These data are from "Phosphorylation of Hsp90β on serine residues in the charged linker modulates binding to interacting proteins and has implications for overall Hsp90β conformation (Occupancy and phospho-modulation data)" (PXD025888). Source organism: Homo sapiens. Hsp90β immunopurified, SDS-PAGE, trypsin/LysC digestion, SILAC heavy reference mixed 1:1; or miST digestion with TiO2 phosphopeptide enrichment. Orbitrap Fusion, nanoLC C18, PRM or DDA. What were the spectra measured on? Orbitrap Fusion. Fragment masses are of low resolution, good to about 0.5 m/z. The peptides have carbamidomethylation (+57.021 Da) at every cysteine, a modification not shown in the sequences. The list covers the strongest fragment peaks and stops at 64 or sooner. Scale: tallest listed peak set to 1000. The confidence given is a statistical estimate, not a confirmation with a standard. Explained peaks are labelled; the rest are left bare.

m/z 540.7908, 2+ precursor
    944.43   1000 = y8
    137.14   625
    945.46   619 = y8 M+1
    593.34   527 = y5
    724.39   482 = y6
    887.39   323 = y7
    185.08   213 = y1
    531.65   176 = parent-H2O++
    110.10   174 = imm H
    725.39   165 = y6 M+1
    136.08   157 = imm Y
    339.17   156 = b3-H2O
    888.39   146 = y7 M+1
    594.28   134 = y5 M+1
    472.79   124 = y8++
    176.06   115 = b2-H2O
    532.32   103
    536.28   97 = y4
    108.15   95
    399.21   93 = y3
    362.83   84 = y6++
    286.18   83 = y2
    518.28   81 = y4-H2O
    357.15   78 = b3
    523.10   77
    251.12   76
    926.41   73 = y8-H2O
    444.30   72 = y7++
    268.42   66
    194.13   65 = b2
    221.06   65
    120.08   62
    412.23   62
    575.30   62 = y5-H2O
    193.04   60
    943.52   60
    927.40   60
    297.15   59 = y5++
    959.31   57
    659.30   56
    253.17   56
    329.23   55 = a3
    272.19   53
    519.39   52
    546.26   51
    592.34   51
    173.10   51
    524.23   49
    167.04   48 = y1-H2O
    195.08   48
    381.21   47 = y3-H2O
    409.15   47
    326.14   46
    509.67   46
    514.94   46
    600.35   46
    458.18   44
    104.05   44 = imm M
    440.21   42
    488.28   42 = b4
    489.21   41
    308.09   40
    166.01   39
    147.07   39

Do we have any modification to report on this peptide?
The answer is yes: a heavy SILAC label on K1 and a heavy SILAC label on R9.

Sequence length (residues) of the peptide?
Peptide length = 9 residues.

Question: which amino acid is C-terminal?
Arginine, symbol R.

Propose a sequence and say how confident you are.
1. K(+8.01)GYMGHLTR(+10.01)	0.99